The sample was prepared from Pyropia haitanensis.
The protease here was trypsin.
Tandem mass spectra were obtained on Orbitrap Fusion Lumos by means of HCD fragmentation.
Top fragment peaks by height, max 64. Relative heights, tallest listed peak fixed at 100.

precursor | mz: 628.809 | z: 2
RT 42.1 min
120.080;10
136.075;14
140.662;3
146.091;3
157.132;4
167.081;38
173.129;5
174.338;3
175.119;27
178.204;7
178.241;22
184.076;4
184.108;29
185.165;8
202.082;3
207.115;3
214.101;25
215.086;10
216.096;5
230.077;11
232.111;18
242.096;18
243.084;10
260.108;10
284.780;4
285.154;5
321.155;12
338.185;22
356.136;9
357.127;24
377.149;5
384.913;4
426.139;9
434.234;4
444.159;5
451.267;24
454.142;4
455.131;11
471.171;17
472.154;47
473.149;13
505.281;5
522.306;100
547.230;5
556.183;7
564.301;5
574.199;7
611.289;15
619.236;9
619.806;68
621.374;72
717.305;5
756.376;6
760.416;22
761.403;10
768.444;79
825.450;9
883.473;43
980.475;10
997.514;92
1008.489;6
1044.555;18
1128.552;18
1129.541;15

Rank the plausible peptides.
QMNDFVALYR
Confidence: almost certain

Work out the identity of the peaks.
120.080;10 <imm. F>
136.075;14 <imm. Y>
140.662;3 <?>
146.091;3 <?>
157.132;4 <?>
167.081;38 <?>
173.129;5 <?>
174.338;3 <?>
175.119;27 <y1>
178.204;7 <?>
178.241;22 <?>
184.076;4 <?>
184.108;29 <?>
185.165;8 <?>
202.082;3 <int ND-CO>
207.115;3 <?>
214.101;25 <?>
215.086;10 <?>
216.096;5 <?>
230.077;11 <int ND>
232.111;18 <a2>
242.096;18 <b2-H2O>
243.084;10 <b2-NH3>
260.108;10 <b2>
284.780;4 <?>
285.154;5 <?>
321.155;12 <y2-NH3>
338.185;22 <y2>
356.136;9 <b3-H2O>
357.127;24 <b3-NH3>
377.149;5 <int NDF>
384.913;4 <?>
426.139;9 <?>
434.234;4 <?>
444.159;5 <?>
451.267;24 <y3>
454.142;4 <?>
455.131;11 <?>
471.171;17 <b4-H2O>
472.154;47 <b4-NH3>
473.149;13 <?>
505.281;5 <y4-NH3>
522.306;100 <y4>
547.230;5 <?>
556.183;7 <?>
564.301;5 <?>
574.199;7 <?>
611.289;15 <?>
619.236;9 <?>
619.806;68 <p-H2O++>
621.374;72 <y5>
717.305;5 <b6-H2O>
756.376;6 <?>
760.416;22 <?>
761.403;10 <?>
768.444;79 <y6>
825.450;9 <?>
883.473;43 <y7>
980.475;10 <?>
997.514;92 <y8>
1008.489;6 <?>
1044.555;18 <?>
1128.552;18 <y9>
1129.541;15 <?>

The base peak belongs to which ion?
m/z: 522.306 | Ion: y4 | Description: the last 4 residues (ALYR), charge 1+

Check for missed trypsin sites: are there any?
There are none.

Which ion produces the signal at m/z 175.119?
That's y1 at m/z 175.119, in other words the last residue (R), charge 1+.

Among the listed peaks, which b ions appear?
b2.